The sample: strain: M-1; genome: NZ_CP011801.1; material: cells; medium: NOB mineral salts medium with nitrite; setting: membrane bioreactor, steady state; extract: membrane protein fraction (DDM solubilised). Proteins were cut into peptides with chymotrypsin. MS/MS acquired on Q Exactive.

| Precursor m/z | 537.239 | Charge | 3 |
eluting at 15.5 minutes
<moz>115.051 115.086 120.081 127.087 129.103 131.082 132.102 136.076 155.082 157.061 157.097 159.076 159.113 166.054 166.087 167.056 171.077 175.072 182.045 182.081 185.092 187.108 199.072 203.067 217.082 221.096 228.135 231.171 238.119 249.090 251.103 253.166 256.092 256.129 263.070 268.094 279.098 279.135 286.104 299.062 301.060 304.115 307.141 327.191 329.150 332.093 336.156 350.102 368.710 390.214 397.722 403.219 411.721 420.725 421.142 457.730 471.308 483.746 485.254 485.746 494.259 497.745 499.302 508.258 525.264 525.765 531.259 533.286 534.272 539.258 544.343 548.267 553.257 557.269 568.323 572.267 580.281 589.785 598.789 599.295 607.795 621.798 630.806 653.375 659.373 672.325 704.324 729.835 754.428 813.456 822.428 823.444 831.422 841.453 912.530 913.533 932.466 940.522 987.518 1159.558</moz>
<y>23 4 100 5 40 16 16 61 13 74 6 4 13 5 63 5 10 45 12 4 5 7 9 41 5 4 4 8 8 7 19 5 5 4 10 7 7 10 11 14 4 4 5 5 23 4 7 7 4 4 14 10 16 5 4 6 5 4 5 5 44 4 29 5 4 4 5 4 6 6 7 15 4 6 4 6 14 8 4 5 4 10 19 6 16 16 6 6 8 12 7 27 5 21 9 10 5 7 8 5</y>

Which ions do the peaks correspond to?
166.087 y1+ +F | 329.150 y2+ +Y | 572.267 y4+ +KD | 987.518 y7+ +KRM | 494.259 y7++ | 1159.558 y9+ +GD | 580.281 y9++ | 630.806 y10++ +T | 704.324 y11++ +M[+15.9949] | 203.067 b2+ +SD | 350.102 b3+ +M[+15.9949] | 485.254 y7-H2O++ | 485.746 y7-NH3++ | 621.798 y10-H2O++ | 672.325 y11-CH4SO++ | 286.104 b3-CH4SO+ | 332.093 b3-H2O+ | 175.072 a2+ | 421.142 int(DM[+15.9949]TG) | 544.343 int(KRMK) | 120.081 immonium F | 136.076 immonium Y

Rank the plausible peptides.
SDM[+15.9949]TGDKRMKDYF (0.99)
Probably mixed in: LRTQPGTSVL (2+, m/z 536.31): 132.102 y1+ | 231.171 y2+ | 499.302 b4+ | 653.375 b6+ | 841.453 b8+ | 940.522 b9+